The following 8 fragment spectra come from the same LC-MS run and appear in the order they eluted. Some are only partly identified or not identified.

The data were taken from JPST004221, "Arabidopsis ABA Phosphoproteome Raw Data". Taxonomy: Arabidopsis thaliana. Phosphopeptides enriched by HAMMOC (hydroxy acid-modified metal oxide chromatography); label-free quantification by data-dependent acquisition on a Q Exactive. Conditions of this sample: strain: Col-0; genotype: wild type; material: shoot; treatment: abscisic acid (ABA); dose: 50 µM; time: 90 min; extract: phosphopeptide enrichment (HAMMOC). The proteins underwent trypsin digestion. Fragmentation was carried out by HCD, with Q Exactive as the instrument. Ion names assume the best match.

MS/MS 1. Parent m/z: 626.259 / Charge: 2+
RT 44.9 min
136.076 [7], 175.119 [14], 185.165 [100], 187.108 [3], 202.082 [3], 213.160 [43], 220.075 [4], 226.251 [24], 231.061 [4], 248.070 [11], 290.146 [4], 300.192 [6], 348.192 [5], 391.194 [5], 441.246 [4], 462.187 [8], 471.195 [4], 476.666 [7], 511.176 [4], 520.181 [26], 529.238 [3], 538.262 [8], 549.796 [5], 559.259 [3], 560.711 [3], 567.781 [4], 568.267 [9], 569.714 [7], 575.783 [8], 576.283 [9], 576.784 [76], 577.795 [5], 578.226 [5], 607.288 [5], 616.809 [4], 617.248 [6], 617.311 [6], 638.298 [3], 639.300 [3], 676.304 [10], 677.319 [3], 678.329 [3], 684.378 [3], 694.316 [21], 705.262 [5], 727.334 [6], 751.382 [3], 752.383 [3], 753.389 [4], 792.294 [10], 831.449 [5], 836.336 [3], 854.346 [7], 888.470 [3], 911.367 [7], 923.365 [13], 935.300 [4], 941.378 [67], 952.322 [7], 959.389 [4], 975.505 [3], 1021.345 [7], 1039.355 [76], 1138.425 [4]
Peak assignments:
y1 +R: 175.119
y2 +D: 290.146
y3 +T: 391.194
y4 +F: 538.262
y5 +S(+79.97): 705.262
y6 +S: 792.294
y7 +C(+57.02): 952.322
y7^2+: 476.666
y8 +S: 1039.355
y8^2+: 520.181
y9 +V: 1138.425
y9^2+: 569.714
b2 +LV: 213.160
b3 +S: 300.192
y5-98: 607.288
y6-98: 694.316
y7-98: 854.346
y7-17: 935.300
y8-98: 941.378
y8-18: 1021.345
y8-98^2+: 471.195
y8-18^2+: 511.176
y9-18^2+: 560.711
a2: 185.165
prec-18^2+: 617.248
internal VS: 187.108
internal SC(+57.02)-28: 220.075
internal SC(+57.02): 248.070
Proposed peptides:
- LVSC(+57.02)SS(+79.97)FTDR [high, 98%]
Cleavages seen: 9 of 9

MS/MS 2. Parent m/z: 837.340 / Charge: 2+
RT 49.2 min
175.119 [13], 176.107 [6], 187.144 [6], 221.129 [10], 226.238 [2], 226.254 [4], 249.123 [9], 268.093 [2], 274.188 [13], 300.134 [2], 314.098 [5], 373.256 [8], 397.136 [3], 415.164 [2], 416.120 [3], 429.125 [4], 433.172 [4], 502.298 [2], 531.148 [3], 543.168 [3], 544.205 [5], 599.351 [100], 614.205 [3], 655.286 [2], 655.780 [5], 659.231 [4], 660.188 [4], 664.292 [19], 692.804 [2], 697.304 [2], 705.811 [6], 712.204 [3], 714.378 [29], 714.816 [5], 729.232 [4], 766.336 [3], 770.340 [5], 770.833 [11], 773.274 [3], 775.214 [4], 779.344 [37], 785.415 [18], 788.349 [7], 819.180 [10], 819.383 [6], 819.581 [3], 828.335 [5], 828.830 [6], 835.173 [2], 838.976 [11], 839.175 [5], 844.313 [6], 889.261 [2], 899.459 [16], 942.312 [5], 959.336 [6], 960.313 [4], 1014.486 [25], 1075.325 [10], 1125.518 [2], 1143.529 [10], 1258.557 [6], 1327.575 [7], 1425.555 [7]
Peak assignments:
y1 +R: 175.119
y2 +V: 274.188
y3 +V: 373.256
y4 +E: 502.298
y5 +P: 599.351
y6 +D: 714.378
y7 +A: 785.415
y8 +N: 899.459
y9 +D: 1014.486
y10 +E: 1143.529
y11 +D: 1258.557
y12 +S(+79.97): 1425.555
b2 +FT: 249.123
b3 +S(+79.97): 416.120
b4 +D: 531.148
b5 +E: 660.188
b6 +D: 775.214
b7 +N: 889.261
b9 +AD: 1075.325
y10-18: 1125.518
y12-98: 1327.575
y12-98^2+: 664.292
y13-98^2+: 714.816
b4-98: 433.172
a2: 221.129
prec-98^2+: 788.349
prec-18^2+: 828.335
prec-17^2+: 828.830
Proposed peptides:
- FTS(+79.97)DEDNADPEVVR [high, 99%]
Cleavages seen: 12 of 13

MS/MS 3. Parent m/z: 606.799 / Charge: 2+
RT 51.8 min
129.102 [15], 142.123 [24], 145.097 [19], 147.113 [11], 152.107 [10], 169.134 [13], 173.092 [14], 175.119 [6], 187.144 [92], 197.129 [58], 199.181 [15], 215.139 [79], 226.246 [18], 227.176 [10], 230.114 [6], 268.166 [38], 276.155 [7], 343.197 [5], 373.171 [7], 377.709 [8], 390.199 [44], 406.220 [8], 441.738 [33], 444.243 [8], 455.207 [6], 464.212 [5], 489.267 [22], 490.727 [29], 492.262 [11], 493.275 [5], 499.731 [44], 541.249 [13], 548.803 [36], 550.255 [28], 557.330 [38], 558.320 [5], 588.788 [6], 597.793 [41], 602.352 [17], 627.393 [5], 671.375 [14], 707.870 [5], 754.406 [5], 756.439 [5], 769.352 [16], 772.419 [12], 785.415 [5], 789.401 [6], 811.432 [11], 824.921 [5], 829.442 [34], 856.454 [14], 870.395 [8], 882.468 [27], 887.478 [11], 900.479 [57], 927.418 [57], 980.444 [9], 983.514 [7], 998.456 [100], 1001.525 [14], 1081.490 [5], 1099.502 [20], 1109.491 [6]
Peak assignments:
y1 +K: 147.113
y2 +E: 276.155
y3 +N: 390.199
y4 +V: 489.267
y5 +L: 602.352
y6 +S(+79.97): 769.352
y7 +T: 870.395
y8 +G: 927.418
y8^2+: 464.212
y9 +A: 998.456
y9^2+: 499.731
y10 +T: 1099.502
y10^2+: 550.255
b2 +LT: 215.139
b4 +AG: 343.197
b5 +T: 444.243
y1-18: 129.102
y3-17: 373.171
y6-98: 671.375
y7-98: 772.419
y8-98: 829.442
y8-18^2+: 455.207
y9-98: 900.479
y9-18: 980.444
y9-18^2+: 490.727
y10-98: 1001.525
y10-18: 1081.490
y10-18^2+: 541.249
b2-18: 197.129
b3-18: 268.166
a2: 187.144
prec-18^2+: 597.793
internal TA-28: 145.097
internal TA: 173.092
internal TAG: 230.114
Proposed peptides:
- LTAGTS(+79.97)LVNEK [high, 99%]
Cleavages seen: 10 of 10

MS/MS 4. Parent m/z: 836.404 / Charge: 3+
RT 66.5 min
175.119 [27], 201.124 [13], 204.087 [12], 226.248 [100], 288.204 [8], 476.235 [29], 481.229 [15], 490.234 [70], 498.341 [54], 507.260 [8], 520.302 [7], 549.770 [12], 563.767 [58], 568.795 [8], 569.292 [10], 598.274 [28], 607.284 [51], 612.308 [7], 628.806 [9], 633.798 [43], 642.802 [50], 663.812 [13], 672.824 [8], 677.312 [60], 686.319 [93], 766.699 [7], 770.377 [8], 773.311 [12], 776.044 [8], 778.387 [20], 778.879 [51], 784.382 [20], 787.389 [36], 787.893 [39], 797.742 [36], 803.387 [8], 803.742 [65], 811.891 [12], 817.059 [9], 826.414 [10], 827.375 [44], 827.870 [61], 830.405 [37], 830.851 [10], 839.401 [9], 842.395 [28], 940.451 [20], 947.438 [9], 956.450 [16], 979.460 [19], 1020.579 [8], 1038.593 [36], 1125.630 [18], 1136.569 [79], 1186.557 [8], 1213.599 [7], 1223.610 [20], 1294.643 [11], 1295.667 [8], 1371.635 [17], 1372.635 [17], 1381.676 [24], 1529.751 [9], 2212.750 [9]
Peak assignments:
y1 +R: 175.119
y2 +L: 288.204
y4 +PL: 498.341
y7 +SSS(+79.97): 839.401
y8 +T: 940.451
y10 +PV: 1136.569
y10^2+: 568.795
y11 +S: 1223.610
y11^2+: 612.308
y12 +A: 1294.643
y13 +S: 1381.676
b8: 842.395
b9 +H: 979.460
b9^2+: 490.234
b10^2+ +F: 563.767
b11^2+ +S: 607.284
b12^2+ +A: 642.802
b13 +S: 1371.635
b13^2+: 686.319
b15^2+ +PV: 784.382
y10-98: 1038.593
y11-98: 1125.630
b9-18^2+: 481.229
b11-18^2+: 598.274
b12-18^2+: 633.798
b13-18^2+: 677.312
b19-98^2+: 956.450
prec-98^3+: 803.742
prec-18^3+: 830.405
internal VT: 201.124
y10^2+ isotope: 569.292
b13 isotope: 1372.635
Proposed peptides:
- RPETPSSSHFSASPVTSSS(+79.97)PLLR [medium, 80%]
- RPETPSSSHFSASPVTSS(+79.97)SPLLR [very low, 10%]
- RPETPSSSHFSASPVTS(+79.97)SSPLLR [very low, 5%]
Positional isomers that this scan does not fully resolve.

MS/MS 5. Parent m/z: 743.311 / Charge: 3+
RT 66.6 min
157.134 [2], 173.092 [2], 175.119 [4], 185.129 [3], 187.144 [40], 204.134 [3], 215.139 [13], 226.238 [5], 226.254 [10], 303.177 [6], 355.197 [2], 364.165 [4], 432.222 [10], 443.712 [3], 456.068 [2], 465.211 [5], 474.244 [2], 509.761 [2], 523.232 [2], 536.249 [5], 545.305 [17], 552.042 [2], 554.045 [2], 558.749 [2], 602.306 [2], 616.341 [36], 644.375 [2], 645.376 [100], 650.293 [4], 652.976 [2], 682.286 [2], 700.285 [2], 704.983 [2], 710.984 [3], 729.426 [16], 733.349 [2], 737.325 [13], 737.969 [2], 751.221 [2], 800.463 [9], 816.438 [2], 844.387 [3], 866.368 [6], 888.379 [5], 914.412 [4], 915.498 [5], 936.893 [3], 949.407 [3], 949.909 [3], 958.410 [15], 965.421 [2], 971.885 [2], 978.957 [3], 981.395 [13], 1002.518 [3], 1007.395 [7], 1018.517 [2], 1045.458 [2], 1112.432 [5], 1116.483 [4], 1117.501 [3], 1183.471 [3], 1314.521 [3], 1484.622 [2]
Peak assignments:
y2 +GK: 204.134
y3 +C(+57.02): 364.165
y4 +T: 465.211
y5 +A: 536.249
y6 +N: 650.293
y7 +S: 737.325
y8 +E: 866.368
y9 +D: 981.395
y10 +M: 1112.432
y11 +A: 1183.471
y12 +M: 1314.521
y14 +GI: 1484.622
y17^2+ +PGH: 888.379
y18^2+ +S(+79.97): 971.885
y19^2+ +A: 1007.395
b2 +TI: 215.139
b9: 914.412
b10 +M: 1045.458
b10^2+: 523.232
b11 +A: 1116.483
b11^2+: 558.749
y19-98^2+: 958.410
b4-98: 355.197
b9-98: 816.438
b10-98^2+: 474.244
b11-98: 1018.517
b11-98^2+: 509.761
a2: 187.144
Proposed peptides:
- TIAS(+79.97)PGHGIMAMDESNATC(+57.02)GK [high, 99%]
Cleavages seen: 15 of 20

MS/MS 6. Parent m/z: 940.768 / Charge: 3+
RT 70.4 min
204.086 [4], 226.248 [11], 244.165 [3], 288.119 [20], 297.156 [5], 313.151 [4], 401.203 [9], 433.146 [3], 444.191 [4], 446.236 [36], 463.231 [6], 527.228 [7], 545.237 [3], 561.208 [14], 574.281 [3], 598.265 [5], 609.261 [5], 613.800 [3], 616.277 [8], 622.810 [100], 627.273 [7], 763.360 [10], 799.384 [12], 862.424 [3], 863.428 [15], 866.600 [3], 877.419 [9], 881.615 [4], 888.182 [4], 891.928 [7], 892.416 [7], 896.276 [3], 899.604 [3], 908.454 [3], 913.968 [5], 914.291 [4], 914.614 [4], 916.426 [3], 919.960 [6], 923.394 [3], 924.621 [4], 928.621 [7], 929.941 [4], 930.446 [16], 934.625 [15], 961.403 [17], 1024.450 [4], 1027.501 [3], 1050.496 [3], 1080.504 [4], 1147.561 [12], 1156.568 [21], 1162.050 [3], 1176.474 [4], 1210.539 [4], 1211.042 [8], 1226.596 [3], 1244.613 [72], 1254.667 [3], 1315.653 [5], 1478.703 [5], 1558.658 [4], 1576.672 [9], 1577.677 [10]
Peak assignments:
y4: 446.236
y7 +TTD: 763.360
y8 +V: 862.424
y11 +PST: 1147.561
y11^2+: 574.281
y12 +P: 1244.613
y12^2+: 622.810
y13 +A: 1315.653
y18^2+: 930.446
y23^2+: 1210.539
b3 +SAE: 288.119
b4 +L: 401.203
b9: 961.403
b15: 1576.672
y12-18: 1226.596
y12-18^2+: 613.800
b9-98: 863.428
b15-98: 1478.703
b15-18: 1558.658
internal PAQ: 297.156
internal PS(+79.97)PA: 433.146
internal PAQM(+15.99): 444.191
internal PAQM(+15.99)T: 545.237
internal PS(+79.97)PAQ: 561.208
internal PAQM(+15.99)TA: 616.277
y23^2+ isotope: 1211.042
b15 isotope: 1577.677
Proposed peptides:
- SAELPS(+79.97)PAQPAQM(+15.99)TAPPSTVTTDPSSR [fairly high, 90%]
Cleavages seen: 9 of 26

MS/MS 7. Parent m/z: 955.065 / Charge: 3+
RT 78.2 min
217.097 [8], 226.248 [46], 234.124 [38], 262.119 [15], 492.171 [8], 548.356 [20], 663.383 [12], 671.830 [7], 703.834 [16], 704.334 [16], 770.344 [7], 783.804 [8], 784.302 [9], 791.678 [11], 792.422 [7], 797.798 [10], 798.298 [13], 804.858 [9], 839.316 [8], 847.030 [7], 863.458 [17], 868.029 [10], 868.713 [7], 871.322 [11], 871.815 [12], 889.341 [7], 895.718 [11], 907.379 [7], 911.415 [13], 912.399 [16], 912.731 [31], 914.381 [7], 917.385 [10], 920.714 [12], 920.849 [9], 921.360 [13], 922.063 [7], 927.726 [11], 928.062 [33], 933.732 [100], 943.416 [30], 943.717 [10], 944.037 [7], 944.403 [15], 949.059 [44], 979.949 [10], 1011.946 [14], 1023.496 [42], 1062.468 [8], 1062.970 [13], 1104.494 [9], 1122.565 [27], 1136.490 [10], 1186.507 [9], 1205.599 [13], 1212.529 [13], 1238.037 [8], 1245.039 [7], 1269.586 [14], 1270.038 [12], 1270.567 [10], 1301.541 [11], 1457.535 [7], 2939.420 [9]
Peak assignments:
y4: 548.356
y5 +D: 663.383
y6 +E: 792.422
y7 +A: 863.458
y8 +C(+57.02): 1023.496
y9 +V: 1122.565
y10 +M(+15.99): 1269.586
y11^2+ +H: 703.834
y13^2+ +SD: 804.858
y16^2+ +GGY: 943.416
y17^2+ +H: 1011.946
y18^2+ +T: 1062.468
y20^2+ +TM(+15.99): 1186.507
y22^2+ +DD: 1301.541
y22^3+: 868.029
b2 +NF: 262.119
b4 +DD: 492.171
b13: 1457.535
b14^2+ +H: 797.798
b15^2+ +M(+15.99): 871.322
b16^2+ +V: 920.849
y10-64: 1205.599
y11-64^2+: 671.830
y16-64^2+: 911.415
y17-64^2+: 979.949
a2: 234.124
prec-64^3+: 933.732
prec-18^3+: 949.059
y11^2+ isotope: 704.334
b14^2+ isotope: 798.298
y18^2+ isotope: 1062.970
Proposed peptides:
- NFDDTM(+15.99)THGGYSDHM(+15.99)VC(+57.02)AEDFIIR [high, 99%]
Cleavages seen: 14 of 23

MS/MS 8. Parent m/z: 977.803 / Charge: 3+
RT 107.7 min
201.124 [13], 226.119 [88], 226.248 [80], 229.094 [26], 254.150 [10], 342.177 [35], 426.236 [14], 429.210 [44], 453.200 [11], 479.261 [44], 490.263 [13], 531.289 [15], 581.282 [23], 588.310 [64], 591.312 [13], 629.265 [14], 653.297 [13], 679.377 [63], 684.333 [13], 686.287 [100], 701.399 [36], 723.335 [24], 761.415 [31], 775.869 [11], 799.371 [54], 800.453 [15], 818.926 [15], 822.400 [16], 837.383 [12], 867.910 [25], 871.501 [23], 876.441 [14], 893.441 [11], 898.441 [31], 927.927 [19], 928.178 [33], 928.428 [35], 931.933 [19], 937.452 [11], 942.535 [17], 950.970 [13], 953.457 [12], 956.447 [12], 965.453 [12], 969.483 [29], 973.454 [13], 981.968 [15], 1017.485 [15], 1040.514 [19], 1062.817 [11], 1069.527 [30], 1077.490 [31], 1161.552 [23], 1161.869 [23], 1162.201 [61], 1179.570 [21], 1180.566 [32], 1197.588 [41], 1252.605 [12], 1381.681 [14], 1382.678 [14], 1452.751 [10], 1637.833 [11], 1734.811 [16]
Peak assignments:
y5: 629.265
y6 +G: 686.287
y7 +L: 799.371
y8 +V: 898.441
y9 +A: 969.483
y10 +A: 1040.514
y14^2+: 775.869
y16 +PS: 1734.811
y16^2+: 867.910
y18^2+ +GA: 931.933
b2 +NN: 229.094
b3 +L: 342.177
b4 +S: 429.210
b7 +PSA: 684.333
b10 +SQG: 956.447
b11 +I: 1069.527
b13 +GA: 1197.588
b15 +PS: 1381.681
y5-98: 531.289
y6-98: 588.310
y7-98: 701.399
y9-98: 871.501
y10-98: 942.535
y14-98: 1452.751
y16-98^2+: 818.926
b13-18: 1179.570
b13-17: 1180.566
internal LS: 201.124
internal GAP: 226.119
internal PYSYAA: 653.297
b15 isotope: 1382.678
Proposed peptides:
- NNLSPSASQGIGAPSPYSYAAVLGSSLS(+79.97)R [low, 60%]
- NNLSPSASQGIGAPSPYSYAAVLGSS(+79.97)LSR [very low, 25%]
- NNLSPSASQGIGAPSPYSYAAVLGS(+79.97)SLSR [very low, 15%]
Positional isomers that this scan does not fully resolve.